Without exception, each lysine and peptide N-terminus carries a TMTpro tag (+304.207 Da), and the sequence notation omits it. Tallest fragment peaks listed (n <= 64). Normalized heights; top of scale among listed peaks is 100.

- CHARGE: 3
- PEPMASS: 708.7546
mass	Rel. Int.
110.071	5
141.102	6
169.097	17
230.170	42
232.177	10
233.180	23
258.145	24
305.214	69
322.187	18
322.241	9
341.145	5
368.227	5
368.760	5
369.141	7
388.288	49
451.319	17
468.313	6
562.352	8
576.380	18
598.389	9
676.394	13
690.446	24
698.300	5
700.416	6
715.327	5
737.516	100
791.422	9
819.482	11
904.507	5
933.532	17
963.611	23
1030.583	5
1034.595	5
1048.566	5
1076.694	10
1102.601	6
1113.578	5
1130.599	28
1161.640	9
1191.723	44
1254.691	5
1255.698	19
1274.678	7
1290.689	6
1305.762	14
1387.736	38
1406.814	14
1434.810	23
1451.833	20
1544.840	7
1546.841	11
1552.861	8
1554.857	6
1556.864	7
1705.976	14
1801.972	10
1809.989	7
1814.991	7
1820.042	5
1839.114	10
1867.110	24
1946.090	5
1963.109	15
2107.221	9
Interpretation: KPELDNEKPAA
Confidence: near certain
Elemental formula: C76[13C]21H161N17[15N]6O28
Calculated monoisotopic mass: 2123.2408 Da
Precursor error: +0.5 ppm
Share of listed intensity explained: 50%
Bonds covered: 8 of 10
Protein: Calcyclin-binding protein (Cacybp, Q9CXW3)
Protein's organism: Mus musculus
Fragment assignments: b1 at 737.516, intact tag at 305.214, b5 at 1191.723, y10 at 1387.736, b8 at 1867.110, y3 at 258.145, y4 at 690.446, b7 at 1434.810, b3 at 963.611, y6 at 933.532, a7 at 1406.814, b6 at 1305.762, int. NEK at 676.394, y5 at 819.482, b4 at 1076.694, a8 at 1839.114, int. DNEK at 791.422, y8 at 1161.640, y9 at 1290.689, y7 at 1048.566, int. PELDNE at 698.300

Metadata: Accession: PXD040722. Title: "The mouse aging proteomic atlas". Sample species: Mus musculus. Experimental condition: strain: C57BL/6J; genotype: wild type; mixed in run: ages 6, 15, 24 and 30 months. Protein cleavage by trypsin. Measured on Orbitrap Fusion Lumos.